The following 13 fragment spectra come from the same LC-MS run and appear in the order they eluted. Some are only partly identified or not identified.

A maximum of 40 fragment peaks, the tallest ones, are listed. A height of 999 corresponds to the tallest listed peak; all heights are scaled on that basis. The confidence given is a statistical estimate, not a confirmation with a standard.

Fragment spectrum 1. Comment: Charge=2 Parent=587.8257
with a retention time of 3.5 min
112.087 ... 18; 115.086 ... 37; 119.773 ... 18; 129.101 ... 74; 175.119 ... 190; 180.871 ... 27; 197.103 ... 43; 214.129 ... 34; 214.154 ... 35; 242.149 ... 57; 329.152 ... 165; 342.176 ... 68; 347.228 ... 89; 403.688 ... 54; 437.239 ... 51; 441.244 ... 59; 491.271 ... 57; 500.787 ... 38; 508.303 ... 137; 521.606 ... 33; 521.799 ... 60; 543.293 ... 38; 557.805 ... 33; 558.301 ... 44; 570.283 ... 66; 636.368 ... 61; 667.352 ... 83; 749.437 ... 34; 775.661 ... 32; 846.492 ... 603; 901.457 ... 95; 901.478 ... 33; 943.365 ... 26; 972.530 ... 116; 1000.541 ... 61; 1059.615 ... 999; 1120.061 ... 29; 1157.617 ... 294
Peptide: DGRPLQPHVR
Estimated confidence: almost certain
Alternative assignments: -
Precursor neutral mass: 1173.637 Da
Peak labels:
m/z 1059.615: y9
m/z 846.492: y7
m/z 175.119: y1
m/z 329.152: b3
m/z 508.303: y4
m/z 972.530: a9
m/z 901.457: b8
m/z 667.352: b6
m/z 1000.541: b9
m/z 636.368: y5
m/z 521.799: y9-NH3++
m/z 491.271: y4-NH3
m/z 242.149: internal-LQ
m/z 214.154: internal-LQ-CO
m/z 214.129: internal-GR
m/z 749.437: y6
m/z 112.087: imm(R-NH3)

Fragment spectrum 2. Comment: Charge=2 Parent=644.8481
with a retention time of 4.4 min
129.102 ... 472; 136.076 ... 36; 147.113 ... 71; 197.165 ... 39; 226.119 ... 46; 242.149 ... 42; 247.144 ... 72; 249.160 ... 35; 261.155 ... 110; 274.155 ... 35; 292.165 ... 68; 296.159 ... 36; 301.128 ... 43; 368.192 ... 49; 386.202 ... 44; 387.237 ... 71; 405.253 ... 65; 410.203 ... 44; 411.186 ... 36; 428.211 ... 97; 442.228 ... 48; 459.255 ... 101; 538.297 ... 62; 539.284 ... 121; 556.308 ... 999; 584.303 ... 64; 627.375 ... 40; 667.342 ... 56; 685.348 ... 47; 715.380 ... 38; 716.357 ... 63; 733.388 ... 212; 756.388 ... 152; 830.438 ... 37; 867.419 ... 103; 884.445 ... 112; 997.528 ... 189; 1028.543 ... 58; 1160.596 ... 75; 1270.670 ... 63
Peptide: KYIQAEPPTNK
Estimated confidence: almost certain
Alternative assignments: -
Precursor neutral mass: 1287.682 Da
Peak labels:
m/z 556.308: y5
m/z 129.102: y1-H2O
m/z 733.388: b6
m/z 997.528: y9
m/z 756.388: y7
m/z 539.284: y5-NH3
m/z 884.445: y8
m/z 261.155: y2
m/z 867.419: y8-NH3
m/z 459.255: y4
m/z 1160.596: y10
m/z 387.237: b3-H2O
m/z 147.113: y1
m/z 292.165: b2
m/z 405.253: b3
m/z 716.357: b6-NH3
m/z 538.297: y5-H2O
m/z 1028.543: b9
m/z 667.342: y6-H2O
m/z 442.228: y4-NH3
m/z 685.348: y6
m/z 410.203: internal-PPTN
m/z 242.149: internal-IQ
m/z 715.380: b6-H2O
m/z 830.438: b7
m/z 296.159: internal-PPT
m/z 136.076: imm(Y)
m/z 274.155: b2-H2O

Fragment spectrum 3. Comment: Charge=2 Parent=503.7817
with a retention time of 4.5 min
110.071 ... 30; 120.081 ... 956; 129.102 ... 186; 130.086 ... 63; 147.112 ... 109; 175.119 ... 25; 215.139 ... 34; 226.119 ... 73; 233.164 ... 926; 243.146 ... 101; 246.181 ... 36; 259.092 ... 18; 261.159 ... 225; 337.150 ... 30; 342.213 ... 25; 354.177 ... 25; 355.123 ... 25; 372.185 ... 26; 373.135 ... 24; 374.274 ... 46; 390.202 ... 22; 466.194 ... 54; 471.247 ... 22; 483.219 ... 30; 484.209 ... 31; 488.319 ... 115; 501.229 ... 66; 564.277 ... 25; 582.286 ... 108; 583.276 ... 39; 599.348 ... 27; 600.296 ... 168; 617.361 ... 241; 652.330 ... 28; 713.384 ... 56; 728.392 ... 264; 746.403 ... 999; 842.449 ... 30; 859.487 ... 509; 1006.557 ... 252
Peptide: FLEENKVK
Estimated confidence: almost certain
Alternative assignments: -
Precursor neutral mass: 1005.549 Da
Peak labels:
m/z 746.403: y6
m/z 120.081: imm(F)
m/z 233.164: a2
m/z 859.487: y7
m/z 728.392: y6-H2O
m/z 1006.557: prec
m/z 617.361: y5
m/z 261.159: b2
m/z 129.102: y1-H2O
m/z 488.319: y4
m/z 147.112: y1
m/z 243.146: b2-H2O
m/z 501.229: b4-H2O
m/z 130.086: y1-NH3
m/z 374.274: y3
m/z 246.181: y2
m/z 599.348: y5-H2O
m/z 372.185: internal-ENK
m/z 342.213: internal-NKV
m/z 354.177: internal-ENK-H2O
m/z 355.123: internal-EEN-H2O
m/z 373.135: internal-EEN
m/z 390.202: b3
m/z 259.092: internal-EE

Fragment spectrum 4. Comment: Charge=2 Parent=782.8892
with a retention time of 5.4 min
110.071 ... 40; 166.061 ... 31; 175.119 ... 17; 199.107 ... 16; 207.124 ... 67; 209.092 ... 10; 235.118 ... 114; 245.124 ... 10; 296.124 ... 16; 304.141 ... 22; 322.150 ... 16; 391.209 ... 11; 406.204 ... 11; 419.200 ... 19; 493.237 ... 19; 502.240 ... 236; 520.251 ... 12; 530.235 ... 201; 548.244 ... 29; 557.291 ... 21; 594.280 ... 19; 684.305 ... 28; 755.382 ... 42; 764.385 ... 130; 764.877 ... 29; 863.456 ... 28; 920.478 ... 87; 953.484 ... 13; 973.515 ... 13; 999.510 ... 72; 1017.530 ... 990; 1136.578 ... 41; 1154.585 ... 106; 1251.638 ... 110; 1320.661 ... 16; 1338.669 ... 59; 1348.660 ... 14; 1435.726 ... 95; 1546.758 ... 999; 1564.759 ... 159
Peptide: EPSPHPGVGLTSGSSR
Estimated confidence: almost certain
Alternative assignments: -
Precursor neutral mass: 1563.764 Da
Peak labels:
m/z 1017.530: y11
m/z 530.235: b5-H2O
m/z 1564.759: prec
m/z 764.385: y8
m/z 235.118: internal-PH
m/z 1251.638: y13
m/z 1154.585: y12
m/z 1435.726: y15
m/z 920.478: y10
m/z 999.510: y11-H2O
m/z 207.124: internal-PH-CO
m/z 1338.669: y14
m/z 1136.578: y12-H2O
m/z 110.071: imm(H)
m/z 548.244: b5
m/z 863.456: y9
m/z 684.305: b7-H2O
m/z 304.141: internal-SPH-H2O
m/z 419.200: internal-PSPH
m/z 594.280: y6
m/z 493.237: y5
m/z 175.119: y1
m/z 322.150: internal-SPH
m/z 1320.661: y14-H2O
m/z 199.107: a2
m/z 296.124: b3-H2O
m/z 953.484: b10-H2O
m/z 520.251: a5
m/z 391.209: internal-HPGV
m/z 406.204: y4
m/z 209.092: b2-H2O
m/z 245.124: y2-NH3

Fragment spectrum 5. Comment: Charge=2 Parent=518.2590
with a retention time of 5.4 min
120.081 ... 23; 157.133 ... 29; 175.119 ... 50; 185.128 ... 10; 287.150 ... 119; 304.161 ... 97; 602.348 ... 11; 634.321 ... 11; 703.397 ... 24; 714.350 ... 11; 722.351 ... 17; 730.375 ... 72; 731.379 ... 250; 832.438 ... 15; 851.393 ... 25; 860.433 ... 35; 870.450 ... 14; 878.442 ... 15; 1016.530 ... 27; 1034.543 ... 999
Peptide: ALETLNSC(+57.02)K
Estimated confidence: highly likely
Alternative assignments: -
Precursor neutral mass: 1034.503 Da
Peak labels:
m/z 157.133: a2
m/z 851.393: y7
m/z 722.351: y6
m/z 185.128: b2

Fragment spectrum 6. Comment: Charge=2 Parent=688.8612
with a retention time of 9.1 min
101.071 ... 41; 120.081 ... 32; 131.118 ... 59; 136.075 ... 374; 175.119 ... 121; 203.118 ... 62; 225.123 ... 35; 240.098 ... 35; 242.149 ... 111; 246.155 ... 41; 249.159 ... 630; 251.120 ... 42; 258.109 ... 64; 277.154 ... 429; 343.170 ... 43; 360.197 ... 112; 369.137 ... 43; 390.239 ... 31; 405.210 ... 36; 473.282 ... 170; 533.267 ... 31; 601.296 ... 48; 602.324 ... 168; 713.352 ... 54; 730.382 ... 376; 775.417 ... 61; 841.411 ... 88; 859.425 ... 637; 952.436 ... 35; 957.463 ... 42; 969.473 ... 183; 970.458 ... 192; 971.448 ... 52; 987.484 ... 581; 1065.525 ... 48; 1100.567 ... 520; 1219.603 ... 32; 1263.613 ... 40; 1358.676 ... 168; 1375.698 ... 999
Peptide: LYLQEQELNAR
Estimated confidence: almost certain
Alternative assignments: -
Precursor neutral mass: 1375.708 Da
Peak labels:
m/z 859.425: y7
m/z 249.159: a2
m/z 987.484: y8
m/z 1100.567: y9
m/z 277.154: b2
m/z 730.382: y6
m/z 136.075: imm(Y)
m/z 970.458: y8-NH3
m/z 969.473: y8-H2O
m/z 473.282: y4
m/z 602.324: y5
m/z 175.119: y1
m/z 360.197: y3
m/z 242.149: internal-LQ
m/z 841.411: y7-H2O
m/z 258.109: internal-QE
m/z 713.352: y6-NH3
m/z 343.170: y3-NH3
m/z 101.071: imm(Q)
m/z 246.155: y2
m/z 405.210: internal-YLQ
m/z 240.098: internal-QE-H2O
m/z 390.239: b3

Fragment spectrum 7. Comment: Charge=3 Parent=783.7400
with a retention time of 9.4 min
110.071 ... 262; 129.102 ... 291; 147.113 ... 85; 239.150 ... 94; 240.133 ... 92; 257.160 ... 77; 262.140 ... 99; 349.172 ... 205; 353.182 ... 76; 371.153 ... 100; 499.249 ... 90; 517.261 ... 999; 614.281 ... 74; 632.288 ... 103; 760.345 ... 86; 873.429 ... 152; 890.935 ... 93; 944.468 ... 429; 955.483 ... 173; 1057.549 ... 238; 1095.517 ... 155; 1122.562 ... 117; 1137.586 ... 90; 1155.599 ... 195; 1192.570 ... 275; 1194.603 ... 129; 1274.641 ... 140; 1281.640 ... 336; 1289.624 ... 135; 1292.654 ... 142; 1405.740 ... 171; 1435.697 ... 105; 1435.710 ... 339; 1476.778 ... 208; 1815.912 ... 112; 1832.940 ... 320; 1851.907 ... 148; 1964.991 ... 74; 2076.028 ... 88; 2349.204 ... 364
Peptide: KQQLAGEAEISHLALQDPASDK
Estimated confidence: almost certain
Alternative assignments: -
Precursor neutral mass: 2348.198 Da
Peak labels:
m/z 517.261: y5
m/z 944.468: y9
m/z 2349.204: prec
m/z 1281.640: y12
m/z 1832.940: b17
m/z 129.102: y1-H2O
m/z 110.071: imm(H)
m/z 1057.549: y10
m/z 1476.778: b14
m/z 349.172: y3
m/z 1155.599: b11
m/z 955.483: b9
m/z 1405.740: b13
m/z 873.429: y8
m/z 1851.907: y18
m/z 1292.654: b12
m/z 1274.641: b12-H2O
m/z 1194.603: y11
m/z 1815.912: b17-NH3
m/z 632.288: y6
m/z 371.153: internal-DPAS
m/z 262.140: y2
m/z 239.150: b2-H2O
m/z 890.935: y17++
m/z 240.133: b2-NH3
m/z 1137.586: b11-H2O
m/z 499.249: y5-H2O
m/z 2076.028: y20-NH3
m/z 760.345: y7
m/z 147.113: y1
m/z 257.160: b2
m/z 1964.991: y19
m/z 614.281: y6-H2O

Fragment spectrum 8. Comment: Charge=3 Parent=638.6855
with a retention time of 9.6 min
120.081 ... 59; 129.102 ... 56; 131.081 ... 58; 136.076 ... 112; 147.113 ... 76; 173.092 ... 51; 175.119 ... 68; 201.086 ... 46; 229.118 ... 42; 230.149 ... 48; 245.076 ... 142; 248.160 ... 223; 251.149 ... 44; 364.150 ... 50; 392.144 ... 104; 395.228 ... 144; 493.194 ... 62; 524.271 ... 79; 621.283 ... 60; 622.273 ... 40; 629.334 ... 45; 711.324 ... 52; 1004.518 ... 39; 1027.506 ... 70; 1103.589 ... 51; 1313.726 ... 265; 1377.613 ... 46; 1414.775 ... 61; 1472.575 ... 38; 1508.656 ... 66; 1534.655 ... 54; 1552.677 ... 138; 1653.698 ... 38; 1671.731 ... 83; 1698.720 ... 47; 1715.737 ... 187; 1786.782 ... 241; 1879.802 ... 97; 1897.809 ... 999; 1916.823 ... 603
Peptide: SAIDLTPIVVEDKEEKK
Estimated confidence: highly likely
Alternative assignments: -
Precursor neutral mass: 1913.035 Da
Peak labels:
m/z 1313.726: y11
m/z 147.113: y1
m/z 1414.775: y12
m/z 131.081: a2
m/z 129.102: y1-H2O
m/z 1103.589: y9
m/z 1004.518: y8

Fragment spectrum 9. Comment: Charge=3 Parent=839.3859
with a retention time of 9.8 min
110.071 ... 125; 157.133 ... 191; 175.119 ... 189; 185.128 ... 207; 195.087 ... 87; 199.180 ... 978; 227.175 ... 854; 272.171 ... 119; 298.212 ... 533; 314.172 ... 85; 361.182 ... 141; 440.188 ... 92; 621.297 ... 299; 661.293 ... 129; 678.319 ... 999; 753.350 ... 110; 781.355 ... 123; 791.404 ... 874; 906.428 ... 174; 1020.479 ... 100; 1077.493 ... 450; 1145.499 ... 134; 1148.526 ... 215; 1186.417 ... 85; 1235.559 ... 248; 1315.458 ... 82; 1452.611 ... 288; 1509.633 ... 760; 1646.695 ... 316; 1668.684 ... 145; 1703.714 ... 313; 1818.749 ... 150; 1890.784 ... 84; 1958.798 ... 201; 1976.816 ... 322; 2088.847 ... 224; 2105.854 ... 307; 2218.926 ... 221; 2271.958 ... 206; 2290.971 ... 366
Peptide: ILALESADGHGGC(+57.02)SAGNDIGPYGER
Estimated confidence: almost certain
Alternative assignments: -
Precursor neutral mass: 2515.136 Da
Peak labels:
m/z 678.319: y6
m/z 199.180: a2
m/z 791.404: y7
m/z 227.175: b2
m/z 1509.633: y15
m/z 298.212: b3
m/z 1077.493: y10
m/z 1976.816: y20
m/z 1646.695: y16
m/z 1703.714: y17
m/z 2105.854: y21
m/z 621.297: y5
m/z 1452.611: y14
m/z 1235.559: y12
m/z 2088.847: y21-NH3
m/z 2218.926: y22
m/z 1148.526: y11
m/z 185.128: internal-LA
m/z 2271.958: y23-H2O
m/z 1958.798: y20-H2O
m/z 157.133: internal-LA-CO
m/z 175.119: y1
m/z 906.428: y8
m/z 1818.749: y18
m/z 361.182: y3
m/z 1145.499: y23++
m/z 661.293: y6-NH3
m/z 110.071: imm(H)
m/z 1020.479: y9
m/z 195.087: internal-GH
m/z 314.172: internal-ALE

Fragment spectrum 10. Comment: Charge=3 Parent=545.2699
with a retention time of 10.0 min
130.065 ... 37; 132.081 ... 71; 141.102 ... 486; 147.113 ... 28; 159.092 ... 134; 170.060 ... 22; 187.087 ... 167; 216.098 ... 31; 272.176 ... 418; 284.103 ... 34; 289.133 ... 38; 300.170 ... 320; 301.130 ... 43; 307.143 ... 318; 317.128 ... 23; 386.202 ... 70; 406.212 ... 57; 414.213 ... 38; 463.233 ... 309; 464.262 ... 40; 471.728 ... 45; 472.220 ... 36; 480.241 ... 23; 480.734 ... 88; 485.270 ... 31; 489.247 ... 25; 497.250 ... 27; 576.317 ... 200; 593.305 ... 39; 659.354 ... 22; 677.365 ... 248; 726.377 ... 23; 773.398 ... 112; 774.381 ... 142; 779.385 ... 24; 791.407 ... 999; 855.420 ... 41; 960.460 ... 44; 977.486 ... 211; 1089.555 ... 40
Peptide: RLPTEEEWEFAAR
Estimated confidence: highly likely
Alternative assignments: -
Precursor neutral mass: 1632.788 Da
Peak labels:
m/z 300.170: y3-NH3
m/z 159.092: imm(W)
m/z 855.420: b7
m/z 464.262: y4
m/z 593.305: y5
m/z 779.385: y6
m/z 726.377: b6

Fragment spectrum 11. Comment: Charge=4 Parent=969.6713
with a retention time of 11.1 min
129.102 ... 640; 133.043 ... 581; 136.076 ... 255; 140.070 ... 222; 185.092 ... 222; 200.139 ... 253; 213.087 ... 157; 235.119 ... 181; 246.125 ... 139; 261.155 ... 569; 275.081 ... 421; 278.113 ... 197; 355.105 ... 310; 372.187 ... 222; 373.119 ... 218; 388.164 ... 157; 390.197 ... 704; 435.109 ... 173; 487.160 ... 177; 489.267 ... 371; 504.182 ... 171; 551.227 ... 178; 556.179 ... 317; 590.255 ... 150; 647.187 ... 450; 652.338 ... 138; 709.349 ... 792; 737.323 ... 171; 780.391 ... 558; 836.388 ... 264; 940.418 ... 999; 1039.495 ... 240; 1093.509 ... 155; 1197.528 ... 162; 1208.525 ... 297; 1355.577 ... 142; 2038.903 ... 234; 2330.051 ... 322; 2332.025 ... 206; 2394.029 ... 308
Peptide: ETC(+57.02)NC(+57.02)LYNIDAKPEEPHFVQEDM(+15.99)VC(+57.02)AGYVEGGK
Estimated confidence: highly likely
Alternative assignments: -
Precursor neutral mass: 3874.656 Da
Peak labels:
m/z 940.418: y9
m/z 709.349: y7
m/z 390.197: y4
m/z 129.102: y1-H2O
m/z 133.043: imm(C(cam))
m/z 261.155: y3
m/z 780.391: y8
m/z 647.187: b5-H2O
m/z 275.081: internal-C(+57.02)N
m/z 489.267: y5
m/z 2330.051: y21-CH4SO
m/z 2394.029: y21
m/z 136.076: imm(Y)
m/z 200.139: internal-AK
m/z 1039.495: y10
m/z 2038.903: y18
m/z 372.187: y4-H2O
m/z 373.119: b3-H2O
m/z 278.113: internal-YN
m/z 235.119: internal-PH
m/z 551.227: internal-NC(+57.02)LY
m/z 487.160: b4-H2O
m/z 435.109: internal-C(+57.02)NC(+57.02)
m/z 737.323: internal-PEEPHF
m/z 1197.528: y21++
m/z 213.087: b2-H2O
m/z 388.164: internal-NC(+57.02)L
m/z 590.255: internal-PEEPH
m/z 652.338: y6

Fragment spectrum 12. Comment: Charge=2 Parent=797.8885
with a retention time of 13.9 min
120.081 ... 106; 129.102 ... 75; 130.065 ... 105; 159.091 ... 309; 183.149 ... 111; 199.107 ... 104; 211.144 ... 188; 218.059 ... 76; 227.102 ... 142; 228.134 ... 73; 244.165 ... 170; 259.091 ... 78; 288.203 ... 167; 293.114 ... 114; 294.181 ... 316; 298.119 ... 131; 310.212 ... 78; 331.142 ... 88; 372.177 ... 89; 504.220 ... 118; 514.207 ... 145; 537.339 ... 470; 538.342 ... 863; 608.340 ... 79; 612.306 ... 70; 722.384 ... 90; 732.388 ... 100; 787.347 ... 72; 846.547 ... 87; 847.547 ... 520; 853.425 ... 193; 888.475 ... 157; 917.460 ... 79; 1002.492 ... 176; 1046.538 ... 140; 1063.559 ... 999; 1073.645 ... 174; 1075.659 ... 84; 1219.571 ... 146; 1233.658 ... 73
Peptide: GGSC(+57.02)GLPLMNSFNLK
Estimated confidence: highly likely
Alternative assignments: -
Precursor neutral mass: 1593.762 Da
Peak labels:
m/z 1063.559: y9
m/z 853.425: y7
m/z 514.207: b6-H2O
m/z 1046.538: y9-NH3
m/z 120.081: imm(F)
m/z 722.384: y6
m/z 331.142: internal-C(+57.02)GL
m/z 608.340: y5
m/z 129.102: y1-H2O
m/z 1233.658: y11

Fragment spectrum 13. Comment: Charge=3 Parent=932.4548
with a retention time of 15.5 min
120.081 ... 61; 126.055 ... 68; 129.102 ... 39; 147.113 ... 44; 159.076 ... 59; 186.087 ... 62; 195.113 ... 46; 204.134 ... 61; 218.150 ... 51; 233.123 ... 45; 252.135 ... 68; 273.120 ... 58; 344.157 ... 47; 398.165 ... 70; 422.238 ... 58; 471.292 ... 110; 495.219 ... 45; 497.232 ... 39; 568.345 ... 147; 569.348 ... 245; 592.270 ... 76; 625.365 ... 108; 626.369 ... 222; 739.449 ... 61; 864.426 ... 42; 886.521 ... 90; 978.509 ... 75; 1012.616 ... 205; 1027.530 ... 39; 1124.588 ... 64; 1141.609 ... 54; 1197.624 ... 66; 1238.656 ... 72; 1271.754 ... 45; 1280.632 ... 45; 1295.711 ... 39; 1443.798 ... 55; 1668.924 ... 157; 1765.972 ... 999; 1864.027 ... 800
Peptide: ASGQAFDFVLDLHNTTANMGTC(+57.02)LIAK
Estimated confidence: about even
Alternative assignments: -
Precursor neutral mass: 2794.343 Da
Peak labels:
m/z 398.165: b5-NH3
m/z 120.081: imm(F)
m/z 159.076: b2
m/z 218.150: y2
m/z 344.157: b4
m/z 1280.632: y12
m/z 147.113: y1
m/z 129.102: y1-H2O

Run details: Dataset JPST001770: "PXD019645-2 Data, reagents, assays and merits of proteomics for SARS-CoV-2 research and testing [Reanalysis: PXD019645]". The peptides result from digestion with trypsin. The measurements were made on Orbitrap Fusion Lumos.